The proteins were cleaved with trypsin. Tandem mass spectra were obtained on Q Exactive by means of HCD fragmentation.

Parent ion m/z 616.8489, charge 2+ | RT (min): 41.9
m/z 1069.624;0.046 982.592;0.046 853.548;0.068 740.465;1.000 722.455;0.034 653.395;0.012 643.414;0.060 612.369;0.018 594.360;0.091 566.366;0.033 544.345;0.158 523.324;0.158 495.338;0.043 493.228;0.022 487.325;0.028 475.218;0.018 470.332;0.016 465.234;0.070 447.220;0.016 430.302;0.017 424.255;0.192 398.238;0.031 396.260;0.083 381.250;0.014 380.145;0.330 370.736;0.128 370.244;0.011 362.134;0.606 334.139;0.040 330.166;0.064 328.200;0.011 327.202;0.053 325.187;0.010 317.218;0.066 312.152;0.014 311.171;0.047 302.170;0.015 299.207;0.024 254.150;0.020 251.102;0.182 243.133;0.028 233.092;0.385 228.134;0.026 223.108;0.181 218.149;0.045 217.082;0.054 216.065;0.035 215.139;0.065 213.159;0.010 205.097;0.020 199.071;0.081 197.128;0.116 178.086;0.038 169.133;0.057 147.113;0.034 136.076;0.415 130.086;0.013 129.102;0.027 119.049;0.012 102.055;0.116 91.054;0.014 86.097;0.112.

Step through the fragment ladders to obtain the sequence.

The precursor ion at m/z 616.8489 carries charge 2+, so its neutral mass is 1231.683 Da.

In the y series, reading runs from the C-terminus and begins at water plus a proton (19.018):
y1 147.113: +128.095 = K
y2 218.149: +71.036 = A
y3 317.218: +99.069 = V
y4 430.302: +113.084 = L/I
y5 487.325: +57.023 = G
y6 544.345: +57.020 = G
y7 643.414: +99.069 = V
y8 740.465: +97.051 = P
y9 853.548: +113.083 = L/I
y10 982.592: +129.044 = E
y11 1069.624: +87.032 = S
Difference between MH+ and the last y ion: 163.07 = Y

b-ion series, N-terminus onward, starting at 1.007 (a proton):
b2 251.102: +250.095 = possibly C + F, or S + Y (order not shown)
b3 380.145: +129.043 = E
b4 493.228: +113.083 = L/I

Match = YSEIPVGGLVAK, mass (calc.) = 1231.681 Da. The steps do not tell L from I, so the letters chosen there are not shown by the ladders.

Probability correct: 99%
Fragment ions: 147.11 is y1, 218.15 is y2, 317.22 is y3, 430.30 is y4, 487.33 is y5, 544.35 is y6, 643.41 is y7, 740.47 is y8, 370.74 is y8 2+, 853.55 is y9, 982.59 is y10, 1069.62 is y11, 251.10 is b2, 380.15 is b3, 493.23 is b4, 129.10 is y1-H2O, 130.09 is y1-NH3, 299.21 is y3-H2O, 233.09 is b2-H2O, 362.13 is b3-H2O, 475.22 is b4-H2O, 223.11 is a2, 465.23 is a4, 169.13 is PV-CO internal, 197.13 is PV internal, 199.07 is SE-H2O internal, 213.16 is LV internal, 215.14 is EI-CO internal, 217.08 is SE internal, 228.13 is GGL internal, 243.13 is EI internal, 254.15 is PVG internal, 311.17 is PVGG internal, 327.20 is VGGL internal, 330.17 is SEI internal, 424.26 is PVGGL internal, 523.32 is PVGGLV internal, 86.10 is imm L/I, 102.06 is imm E, 136.08 is imm Y